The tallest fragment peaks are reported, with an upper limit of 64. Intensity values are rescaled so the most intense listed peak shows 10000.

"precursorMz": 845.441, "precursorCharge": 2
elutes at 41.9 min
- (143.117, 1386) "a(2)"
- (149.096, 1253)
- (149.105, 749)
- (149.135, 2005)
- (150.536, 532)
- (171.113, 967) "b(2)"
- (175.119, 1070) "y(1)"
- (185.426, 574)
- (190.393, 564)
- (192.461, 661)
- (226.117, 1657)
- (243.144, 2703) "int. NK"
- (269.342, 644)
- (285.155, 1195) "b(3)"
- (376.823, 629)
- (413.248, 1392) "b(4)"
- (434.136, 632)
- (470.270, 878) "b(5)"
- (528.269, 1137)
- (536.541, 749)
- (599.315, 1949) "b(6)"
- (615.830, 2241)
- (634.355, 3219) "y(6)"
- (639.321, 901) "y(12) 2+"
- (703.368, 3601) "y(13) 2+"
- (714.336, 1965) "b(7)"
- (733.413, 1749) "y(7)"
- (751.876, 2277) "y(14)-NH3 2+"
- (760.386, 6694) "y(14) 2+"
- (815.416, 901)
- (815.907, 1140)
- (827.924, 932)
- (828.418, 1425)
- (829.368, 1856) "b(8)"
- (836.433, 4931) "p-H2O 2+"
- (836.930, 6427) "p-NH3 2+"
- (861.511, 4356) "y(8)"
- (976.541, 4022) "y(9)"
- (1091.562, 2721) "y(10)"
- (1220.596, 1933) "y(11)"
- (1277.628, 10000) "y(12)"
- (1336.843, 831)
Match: AVNKGEDDKVSTALSR
Chance of being right: 99%
Alternatives: -
Mods: none
Formula: C69H120N22O27
Calculated monoisotopic mass: 1688.8693 Da
Matched intensity: 78%
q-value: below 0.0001
Neutral mass: 1688.867 Da

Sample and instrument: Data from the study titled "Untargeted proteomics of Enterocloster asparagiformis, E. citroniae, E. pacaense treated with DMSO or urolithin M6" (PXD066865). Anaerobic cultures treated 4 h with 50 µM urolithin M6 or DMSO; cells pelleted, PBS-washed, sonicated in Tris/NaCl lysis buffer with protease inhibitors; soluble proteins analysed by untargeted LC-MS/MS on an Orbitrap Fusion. Sample details: material: cell lysate; treatment: vehicle (DMSO); time: 4 h. Protease used: trypsin. Measurements were performed with Orbitrap Fusion as the instrument.